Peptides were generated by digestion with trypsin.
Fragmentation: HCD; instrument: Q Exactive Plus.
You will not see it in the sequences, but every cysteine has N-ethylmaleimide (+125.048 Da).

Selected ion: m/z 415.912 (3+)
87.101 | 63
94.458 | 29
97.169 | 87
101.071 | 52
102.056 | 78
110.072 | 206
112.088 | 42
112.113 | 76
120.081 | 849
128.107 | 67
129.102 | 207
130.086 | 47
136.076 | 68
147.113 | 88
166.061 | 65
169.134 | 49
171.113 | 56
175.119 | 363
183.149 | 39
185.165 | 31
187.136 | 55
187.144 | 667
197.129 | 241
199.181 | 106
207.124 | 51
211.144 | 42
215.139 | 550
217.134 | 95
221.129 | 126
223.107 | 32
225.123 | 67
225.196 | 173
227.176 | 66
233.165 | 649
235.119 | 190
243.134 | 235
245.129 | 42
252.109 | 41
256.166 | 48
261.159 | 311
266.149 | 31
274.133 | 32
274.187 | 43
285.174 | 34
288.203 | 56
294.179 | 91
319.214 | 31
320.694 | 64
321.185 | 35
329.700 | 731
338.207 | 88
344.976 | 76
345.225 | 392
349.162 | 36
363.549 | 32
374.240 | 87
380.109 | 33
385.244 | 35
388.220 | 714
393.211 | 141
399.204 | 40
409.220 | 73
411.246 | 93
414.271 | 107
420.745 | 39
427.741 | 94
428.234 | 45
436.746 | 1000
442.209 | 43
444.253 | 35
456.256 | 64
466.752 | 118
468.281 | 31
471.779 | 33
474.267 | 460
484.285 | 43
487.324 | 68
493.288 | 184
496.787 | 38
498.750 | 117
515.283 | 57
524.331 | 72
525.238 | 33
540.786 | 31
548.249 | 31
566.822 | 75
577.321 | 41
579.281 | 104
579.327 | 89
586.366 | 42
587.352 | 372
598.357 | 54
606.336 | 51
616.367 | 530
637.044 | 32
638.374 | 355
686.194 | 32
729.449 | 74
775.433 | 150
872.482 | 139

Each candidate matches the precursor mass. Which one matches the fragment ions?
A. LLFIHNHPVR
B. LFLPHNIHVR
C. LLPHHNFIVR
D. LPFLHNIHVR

Option: B; peptide: LFLPHNIHVR. For the b and y ions, the match counts are 8 for A, 13 for B, 5 for C and 9 for D.

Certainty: high, 99%
Interpreted peaks: [(110.072, "immonium H"), (112.088, "immonium R-NH3"), (120.081, "immonium F"), (175.119, "y1"), (233.165, "a2"), (261.159, "b2"), (274.187, "y2"), (349.162, "int(PHN)"), (374.240, "b3"), (388.220, "y6^2"), (411.246, "y3"), (428.234, "y7-NH3^2"), (436.746, "y7^2"), (493.288, "y8^2"), (524.331, "y4"), (566.822, "y9^2"), (638.374, "y5"), (775.433, "y6"), (872.482, "y7")]